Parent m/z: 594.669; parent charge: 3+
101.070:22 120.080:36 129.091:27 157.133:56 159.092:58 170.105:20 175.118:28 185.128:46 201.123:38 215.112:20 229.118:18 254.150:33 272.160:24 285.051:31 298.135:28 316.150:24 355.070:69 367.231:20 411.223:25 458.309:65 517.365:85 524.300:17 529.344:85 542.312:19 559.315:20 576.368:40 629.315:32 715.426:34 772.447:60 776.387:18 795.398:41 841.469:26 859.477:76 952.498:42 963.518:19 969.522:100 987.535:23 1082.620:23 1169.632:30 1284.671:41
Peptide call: none found
Precursor neutral mass: 1780.985 Da

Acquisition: Proteolysis was carried out with trypsin.